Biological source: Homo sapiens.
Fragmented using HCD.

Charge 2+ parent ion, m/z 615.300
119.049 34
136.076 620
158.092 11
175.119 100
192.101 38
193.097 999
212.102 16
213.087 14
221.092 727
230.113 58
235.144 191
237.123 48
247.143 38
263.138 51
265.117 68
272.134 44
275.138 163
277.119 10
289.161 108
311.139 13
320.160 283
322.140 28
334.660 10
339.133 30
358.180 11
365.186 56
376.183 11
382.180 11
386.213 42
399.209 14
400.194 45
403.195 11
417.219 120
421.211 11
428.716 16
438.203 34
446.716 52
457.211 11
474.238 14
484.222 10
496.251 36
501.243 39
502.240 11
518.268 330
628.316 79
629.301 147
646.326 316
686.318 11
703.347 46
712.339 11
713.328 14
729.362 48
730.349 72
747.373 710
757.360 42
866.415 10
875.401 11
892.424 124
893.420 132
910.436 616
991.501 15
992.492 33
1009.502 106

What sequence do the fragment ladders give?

The neutral mass of the precursor (m/z 615.300, 2+) is 1228.585 Da.

y series, C-terminal end first, starting from the mass of water plus a proton (19.018):
y1 175.119: +156.101 = R
y2 289.161: +114.042 = N
y3 417.219: +128.058 = Q
y4 518.268: +101.049 = T
y5 646.326: +128.058 = Q
y6 747.373: +101.047 = T
y7 910.436: +163.063 = Y
y8 1009.502: +99.066 = V
MH+ - last y ion: 220.09 = a gap, perhaps G + Y

From the N-terminus, the b series, with one proton (1.007) as its origin:
b2 221.092: +220.085 = a gap, perhaps G + Y
b3 320.160: +99.068 = V

These steps get as far as <gap 220.085>VYTQTQNR, leaving the gaps open.

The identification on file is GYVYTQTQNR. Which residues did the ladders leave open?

220.085 = GY (calculated 220.085)
Whole peptide: calculated 1228.584 Da, measured 1228.585.

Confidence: 0.99
Matched peaks:
| m/z | ion |
|---|---|
| 136.076 | Y immonium |
| 158.092 | y1-17 |
| 175.119 | y1 |
| 193.097 | a2 |
| 212.102 | internal TQ-18 |
| 221.092 | b2 |
| 230.113 | internal TQ |
| 235.144 | internal YV-28 |
| 237.123 | internal YT-28 |
| 263.138 | internal YV |
| 265.117 | internal YT |
| 272.134 | y2-17 |
| 289.161 | y2 |
| 320.160 | b3 |
| 365.186 | y6-18(2+) |
| 399.209 | y3-18 |
| 400.194 | y3-17 |
| 417.219 | y3 |
| 446.716 | y7-18(2+) |
| 496.251 | y8-18(2+) |
| 501.243 | y4-17 |
| 518.268 | y4 |
| 628.316 | y5-18 |
| 629.301 | y5-17 |
| 646.326 | y5 |
| 729.362 | y6-18 |
| 730.349 | y6-17 |
| 747.373 | y6 |
| 892.424 | y7-18 |
| 893.420 | y7-18+i |
| 910.436 | y7 |
| 991.501 | y8-18 |
| 1009.502 | y8 |